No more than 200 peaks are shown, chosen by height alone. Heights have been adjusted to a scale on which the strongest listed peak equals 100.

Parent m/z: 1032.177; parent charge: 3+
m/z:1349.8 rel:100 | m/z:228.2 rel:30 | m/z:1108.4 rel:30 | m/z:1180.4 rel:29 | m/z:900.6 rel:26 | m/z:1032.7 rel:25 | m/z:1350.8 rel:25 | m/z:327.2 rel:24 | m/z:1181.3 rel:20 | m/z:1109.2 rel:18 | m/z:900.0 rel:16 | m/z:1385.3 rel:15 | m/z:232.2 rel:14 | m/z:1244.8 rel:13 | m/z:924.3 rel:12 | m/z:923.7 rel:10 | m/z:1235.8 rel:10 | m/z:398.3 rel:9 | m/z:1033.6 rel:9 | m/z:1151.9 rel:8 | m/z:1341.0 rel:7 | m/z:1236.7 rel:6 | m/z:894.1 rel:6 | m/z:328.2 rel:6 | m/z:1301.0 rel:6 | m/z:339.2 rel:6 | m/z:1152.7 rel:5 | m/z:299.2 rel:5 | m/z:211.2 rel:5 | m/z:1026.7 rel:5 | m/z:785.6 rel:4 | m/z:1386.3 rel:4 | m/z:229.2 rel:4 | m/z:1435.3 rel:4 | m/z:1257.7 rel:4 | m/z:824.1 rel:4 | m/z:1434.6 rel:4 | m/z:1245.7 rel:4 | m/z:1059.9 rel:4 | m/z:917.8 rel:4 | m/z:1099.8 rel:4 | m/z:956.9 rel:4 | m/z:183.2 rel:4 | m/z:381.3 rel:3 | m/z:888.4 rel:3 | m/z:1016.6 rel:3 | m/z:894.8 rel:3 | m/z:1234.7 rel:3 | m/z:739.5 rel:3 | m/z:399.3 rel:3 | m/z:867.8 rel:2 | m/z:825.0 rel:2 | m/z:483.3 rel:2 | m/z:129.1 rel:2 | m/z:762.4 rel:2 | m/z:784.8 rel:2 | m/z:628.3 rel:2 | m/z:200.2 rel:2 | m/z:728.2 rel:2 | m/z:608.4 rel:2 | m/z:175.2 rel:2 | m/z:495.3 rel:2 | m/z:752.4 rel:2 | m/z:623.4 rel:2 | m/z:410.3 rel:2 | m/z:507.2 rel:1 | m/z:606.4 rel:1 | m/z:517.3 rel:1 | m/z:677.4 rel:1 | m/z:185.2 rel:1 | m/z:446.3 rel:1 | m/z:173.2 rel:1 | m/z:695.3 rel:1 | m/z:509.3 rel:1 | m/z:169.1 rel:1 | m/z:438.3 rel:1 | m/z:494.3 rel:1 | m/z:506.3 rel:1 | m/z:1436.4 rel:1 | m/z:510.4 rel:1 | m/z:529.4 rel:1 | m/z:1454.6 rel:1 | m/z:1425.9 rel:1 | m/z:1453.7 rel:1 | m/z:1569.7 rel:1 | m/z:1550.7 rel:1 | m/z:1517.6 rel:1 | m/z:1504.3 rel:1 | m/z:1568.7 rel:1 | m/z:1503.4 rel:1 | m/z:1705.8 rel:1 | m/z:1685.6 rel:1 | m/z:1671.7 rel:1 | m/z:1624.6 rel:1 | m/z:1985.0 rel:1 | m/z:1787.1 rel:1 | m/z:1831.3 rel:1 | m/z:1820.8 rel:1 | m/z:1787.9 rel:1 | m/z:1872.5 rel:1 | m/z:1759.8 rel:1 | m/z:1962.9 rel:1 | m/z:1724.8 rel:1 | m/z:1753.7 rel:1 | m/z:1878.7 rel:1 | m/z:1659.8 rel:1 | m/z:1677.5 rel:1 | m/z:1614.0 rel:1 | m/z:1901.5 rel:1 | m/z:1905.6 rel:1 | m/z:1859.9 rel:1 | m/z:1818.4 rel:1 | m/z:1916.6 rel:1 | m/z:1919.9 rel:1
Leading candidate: VQVAPLQGSPPLSHDDRGFEVIEEFDGR
Confidence: firm
Other contenders: nothing close
Mods: none
Share of listed intensity explained: 29%
Backbone bonds with an ion: 8 of 27
Protein's organism: Mus musculus
Observed mass: 3093.509 Da
Order taken from the database: V1-Q2, P5-Q7, P11-D26, G27-R28
Matched peaks:
b2+	228.2
y19++	1108.4
y21++	1180.4
b3+	327.2
y2+	232.2
y25+++	923.7
b4+	398.3
y20++	1151.9
a3+	299.2
b2-NH3+	211.2
b13-NH3+	1257.7
y26++	1434.6
y18++	1059.9
b4-NH3+	381.3
b4+ M+1	399.3
a2+	200.2

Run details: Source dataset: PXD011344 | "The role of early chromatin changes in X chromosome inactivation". Taxonomy: Mus musculus. Recorded for this sample: strain: TX1072 female embryonic stem cell line or derived clone; material: embryonic stem cell nuclear extract; extract: anti-FLAG immunoprecipitation, on-bead digest. Proteolysis: trypsin. The measurements used Orbitrap Fusion as the mass spectrometer and HCD for fragmentation. Fragments were measured at unit resolution, so match them within 0.5 m/z.